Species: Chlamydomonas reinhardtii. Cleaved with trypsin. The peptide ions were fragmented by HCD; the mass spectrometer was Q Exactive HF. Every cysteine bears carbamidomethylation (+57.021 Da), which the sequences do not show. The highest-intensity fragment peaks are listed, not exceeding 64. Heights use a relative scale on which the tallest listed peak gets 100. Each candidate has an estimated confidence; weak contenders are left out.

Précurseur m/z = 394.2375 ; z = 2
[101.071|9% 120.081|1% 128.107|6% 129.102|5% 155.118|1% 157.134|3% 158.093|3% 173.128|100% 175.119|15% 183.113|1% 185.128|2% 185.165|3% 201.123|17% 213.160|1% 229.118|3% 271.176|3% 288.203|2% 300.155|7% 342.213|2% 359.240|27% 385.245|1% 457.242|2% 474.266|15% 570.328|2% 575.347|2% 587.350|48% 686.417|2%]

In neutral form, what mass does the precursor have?
The value is 786.460 Da, the product of (m/z − 1.00728) and 2.

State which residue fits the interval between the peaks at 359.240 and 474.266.
The step is 115.026; aspartate (D) has residue mass 115.027 and matches it.

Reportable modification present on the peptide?
No modifications to list.

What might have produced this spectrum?
TVLDAIR
Assignment confidence: 0.99
Alternatives: none close

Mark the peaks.
157.134,int. AI-CO
158.093,y1-NH3
173.128,a2
175.119,y1
183.113,b2-H2O
185.128,int. AI
185.165,int. VL-CO
201.123,b2
213.160,int. VL
229.118,int. LD
271.176,y2-NH3
288.203,y2
300.155,int. LDA
342.213,y3-NH3
359.240,y3
457.242,y4-NH3
474.266,y4
570.328,y5-NH3
587.350,y5
686.417,y6

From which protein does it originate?
Dynein beta chain, flagellar outer arm (ODA4, Q39565), residues 1990 to 1996; it is shared, with other genes numbering 2.

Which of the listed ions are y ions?
y1, y2, y3, y4, y5 and y6.